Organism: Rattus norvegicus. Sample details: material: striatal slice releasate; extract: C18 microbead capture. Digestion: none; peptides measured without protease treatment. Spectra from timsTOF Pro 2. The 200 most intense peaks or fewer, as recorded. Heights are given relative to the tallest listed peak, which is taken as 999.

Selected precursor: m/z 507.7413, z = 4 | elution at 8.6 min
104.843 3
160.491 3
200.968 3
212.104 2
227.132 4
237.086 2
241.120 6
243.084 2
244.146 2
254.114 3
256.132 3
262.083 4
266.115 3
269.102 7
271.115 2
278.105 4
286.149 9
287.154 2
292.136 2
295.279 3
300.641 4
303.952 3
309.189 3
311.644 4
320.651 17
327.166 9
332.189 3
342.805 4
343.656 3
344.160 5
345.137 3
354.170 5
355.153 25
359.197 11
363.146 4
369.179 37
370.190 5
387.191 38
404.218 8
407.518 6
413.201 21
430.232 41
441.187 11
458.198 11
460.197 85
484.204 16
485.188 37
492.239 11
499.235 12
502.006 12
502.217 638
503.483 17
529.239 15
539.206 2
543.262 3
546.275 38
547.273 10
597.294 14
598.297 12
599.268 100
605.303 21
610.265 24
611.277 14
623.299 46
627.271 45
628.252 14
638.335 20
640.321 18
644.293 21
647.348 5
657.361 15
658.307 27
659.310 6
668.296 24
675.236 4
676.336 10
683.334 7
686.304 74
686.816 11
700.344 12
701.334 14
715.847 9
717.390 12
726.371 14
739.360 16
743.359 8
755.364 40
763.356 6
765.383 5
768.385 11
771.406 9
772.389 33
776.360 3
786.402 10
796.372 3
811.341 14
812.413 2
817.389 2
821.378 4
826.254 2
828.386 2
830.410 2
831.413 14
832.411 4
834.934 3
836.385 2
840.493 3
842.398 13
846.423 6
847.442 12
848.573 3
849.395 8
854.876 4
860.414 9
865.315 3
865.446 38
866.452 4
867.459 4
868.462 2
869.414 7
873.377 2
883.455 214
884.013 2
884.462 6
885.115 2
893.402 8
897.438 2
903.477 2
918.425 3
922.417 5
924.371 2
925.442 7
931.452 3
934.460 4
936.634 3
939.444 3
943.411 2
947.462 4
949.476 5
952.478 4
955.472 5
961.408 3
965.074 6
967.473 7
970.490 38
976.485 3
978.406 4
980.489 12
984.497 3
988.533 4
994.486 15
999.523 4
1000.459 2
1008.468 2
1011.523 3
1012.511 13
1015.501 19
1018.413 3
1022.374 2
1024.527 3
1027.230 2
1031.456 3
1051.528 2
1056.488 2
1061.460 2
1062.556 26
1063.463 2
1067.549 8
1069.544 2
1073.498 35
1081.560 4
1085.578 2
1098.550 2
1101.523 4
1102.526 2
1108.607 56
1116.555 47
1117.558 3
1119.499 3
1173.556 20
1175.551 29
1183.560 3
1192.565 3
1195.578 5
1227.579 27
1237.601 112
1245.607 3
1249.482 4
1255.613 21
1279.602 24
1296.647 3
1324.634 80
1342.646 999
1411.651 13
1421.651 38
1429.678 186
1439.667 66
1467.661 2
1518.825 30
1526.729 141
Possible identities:
* RETDPSPEERDKKPQES	0.99
Elemental formula: C82H134N26O34; Monoisotopic mass: 2026.9556 Da; Error: -9.6 ppm; Bond coverage: 11 of 16; Source protein: Band 4.1-like protein 1 (Epb41l1, Q9WTP0); Location: 863-879; Protein's organism: Rattus norvegicus; Precursor neutral mass: 2026.936 Da
Assignments:
363.146,y3 +QES
460.197,y4 +P
831.413,y7 +DKK
1116.555,y9 +ER
1245.607,y10 +E
623.299,y10^2
1342.646,y11 +P
1429.678,y12 +S
1526.729,y13 +P
821.378,y14^2 +D
286.149,b2 +RE
387.191,b3 +T
502.217,b4 +D
599.268,b5 +P
686.304,b6 +S
343.656,b6^2
897.438,b15^2
345.137,y3-H2O
970.490,y8-NH3
1098.550,y9-H2O
1227.579,y10-H2O
1324.634,y11-H2O
1411.651,y12-H2O
755.364,y13-NH3^2
369.179,b3-H2O
484.204,b4-H2O
485.188,b4-NH3
668.296,b6-H2O
776.360,b13-NH3^2
359.197,a3
658.307,a6
503.483,p-NH3^4
355.153,int. PQE
627.271,int. PEERD
287.154,b2+i
659.310,a6+i
832.411,y7+i
1117.558,y9+i